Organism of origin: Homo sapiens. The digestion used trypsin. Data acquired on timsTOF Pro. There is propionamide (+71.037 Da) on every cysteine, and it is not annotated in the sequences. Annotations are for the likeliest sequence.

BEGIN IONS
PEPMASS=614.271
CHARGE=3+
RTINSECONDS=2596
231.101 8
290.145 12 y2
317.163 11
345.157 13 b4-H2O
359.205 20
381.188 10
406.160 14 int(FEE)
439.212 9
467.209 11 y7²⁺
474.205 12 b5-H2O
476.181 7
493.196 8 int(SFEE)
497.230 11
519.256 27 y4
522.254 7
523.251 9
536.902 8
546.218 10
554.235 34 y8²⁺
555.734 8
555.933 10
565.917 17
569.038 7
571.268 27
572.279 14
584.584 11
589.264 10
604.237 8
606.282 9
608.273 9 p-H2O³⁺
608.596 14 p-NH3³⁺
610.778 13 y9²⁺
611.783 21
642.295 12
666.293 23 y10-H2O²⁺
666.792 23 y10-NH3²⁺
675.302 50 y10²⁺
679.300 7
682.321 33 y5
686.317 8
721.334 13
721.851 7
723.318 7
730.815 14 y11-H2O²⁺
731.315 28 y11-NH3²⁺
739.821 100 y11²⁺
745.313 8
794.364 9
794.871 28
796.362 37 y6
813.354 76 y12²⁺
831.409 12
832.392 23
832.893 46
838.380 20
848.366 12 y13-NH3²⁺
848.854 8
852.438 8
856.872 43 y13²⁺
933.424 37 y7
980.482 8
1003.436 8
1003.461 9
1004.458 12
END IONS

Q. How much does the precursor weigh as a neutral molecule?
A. Take the m/z, subtract 1.00728, multiply what remains by 3, and you get 1839.791 Da.

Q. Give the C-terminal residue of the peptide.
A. R, arginine.

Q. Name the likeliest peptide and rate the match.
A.
#1 GASFEELCHNYTQDR | 0.99

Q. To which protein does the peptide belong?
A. Unconventional myosin-XVIIIa (MYO18A, Q92614), residues 804 to 818.

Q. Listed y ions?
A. y2, y4, y5, y6, y7, y8, y9, y10, y11, y12 and y13.

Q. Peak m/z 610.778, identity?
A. Ion: y9²⁺. m/z: 610.778. Corresponds to the last 9 residues (LCHNYTQDR), charge 2+.

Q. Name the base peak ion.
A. m/z 739.821 is y11²⁺: the last 11 residues (EELCHNYTQDR), charge 2+.